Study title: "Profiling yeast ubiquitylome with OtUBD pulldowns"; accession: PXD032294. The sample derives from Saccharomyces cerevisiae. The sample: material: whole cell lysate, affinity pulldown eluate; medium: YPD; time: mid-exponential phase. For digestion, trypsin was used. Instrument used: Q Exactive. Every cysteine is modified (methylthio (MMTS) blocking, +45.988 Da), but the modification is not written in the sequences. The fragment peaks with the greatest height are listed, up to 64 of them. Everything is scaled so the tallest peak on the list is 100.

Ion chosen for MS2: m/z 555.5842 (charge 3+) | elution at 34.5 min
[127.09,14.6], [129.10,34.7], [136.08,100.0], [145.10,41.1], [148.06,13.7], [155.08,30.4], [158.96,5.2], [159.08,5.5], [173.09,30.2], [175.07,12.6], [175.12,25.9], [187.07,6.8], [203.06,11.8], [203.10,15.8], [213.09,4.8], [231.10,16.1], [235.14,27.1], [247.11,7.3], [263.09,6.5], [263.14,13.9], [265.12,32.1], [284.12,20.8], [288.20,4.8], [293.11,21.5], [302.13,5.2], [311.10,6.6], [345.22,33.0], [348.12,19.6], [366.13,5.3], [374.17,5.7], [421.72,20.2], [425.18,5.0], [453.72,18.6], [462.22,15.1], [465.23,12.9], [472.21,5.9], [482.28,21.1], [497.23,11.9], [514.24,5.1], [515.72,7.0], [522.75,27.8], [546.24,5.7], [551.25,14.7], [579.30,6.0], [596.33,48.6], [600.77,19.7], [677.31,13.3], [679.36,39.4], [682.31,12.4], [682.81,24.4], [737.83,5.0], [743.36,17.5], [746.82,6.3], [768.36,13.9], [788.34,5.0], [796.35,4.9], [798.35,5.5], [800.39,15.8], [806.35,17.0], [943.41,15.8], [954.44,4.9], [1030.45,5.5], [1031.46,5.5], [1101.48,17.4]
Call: ATEYVASHESQKADE (0.99)
Formula: C69H105N19O29
Calculated monoisotopic mass: 1663.7326 Da
Mass error: -1.1 ppm
Intensity explained: 40%
Cleavages seen: 11 of 14
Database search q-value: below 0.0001
Protein: rRNA biogenesis protein RRP5 (RRP5, Q05022)
Taxon: Saccharomyces cerevisiae
Neutral mass: 1663.731 Da
Residues whose order the peaks leave open: A1-T2, S10-Q11, K12-A13
Annotation:
[127.09,14.6] [none], [129.10,34.7] [none], [136.08,100.0] [immonium Y], [145.10,41.1] [a2], [148.06,13.7] [y1], [155.08,30.4] [b2-H2O], [158.96,5.2] [none], [159.08,5.5] [none], [173.09,30.2] [b2], [175.07,12.6] [none], [175.12,25.9] [none], [187.07,6.8] [none], [203.06,11.8] [none], [203.10,15.8] [none], [213.09,4.8] [none], [231.10,16.1] [none], [235.14,27.1] [none], [247.11,7.3] [none], [263.09,6.5] [y2], [263.14,13.9] [none], [265.12,32.1] [none], [284.12,20.8] [b3-H2O], [288.20,4.8] [none], [293.11,21.5] [none], [302.13,5.2] [b3], [311.10,6.6] [none], [345.22,33.0] [none], [348.12,19.6] [none], [366.13,5.3] [none], [374.17,5.7] [none], [421.72,20.2] [none], [425.18,5.0] [ASHE internal], [453.72,18.6] [none], [462.22,15.1] [y4], [465.23,12.9] [none], [472.21,5.9] [y8(2+)], [482.28,21.1] [none], [497.23,11.9] [none], [514.24,5.1] [none], [515.72,7.0] [y9(2+)], [522.75,27.8] [none], [546.24,5.7] [none], [551.25,14.7] [y10(2+)], [579.30,6.0] [none], [596.33,48.6] [none], [600.77,19.7] [y11(2+)], [677.31,13.3] [y6], [679.36,39.4] [none], [682.31,12.4] [y12(2+)], [682.81,24.4] [none], [737.83,5.0] [y13-H2O(2+)], [743.36,17.5] [none], [746.82,6.3] [y13(2+)], [768.36,13.9] [none], [788.34,5.0] [y7-H2O], [796.35,4.9] [none], [798.35,5.5] [none], [800.39,15.8] [none], [806.35,17.0] [y7], [943.41,15.8] [y8], [954.44,4.9] [none], [1030.45,5.5] [y9], [1031.46,5.5] [y9 M+1], [1101.48,17.4] [y10]
Probable second peptide in the scan: DSYM(ox)NHGLR, 2+, precursor 554.74. Ions: y1 (175.12); b2 (203.06); y2 (288.20); y3 (345.22); b3 (366.13); y4 (482.28); y5 (596.33); y6 (743.36)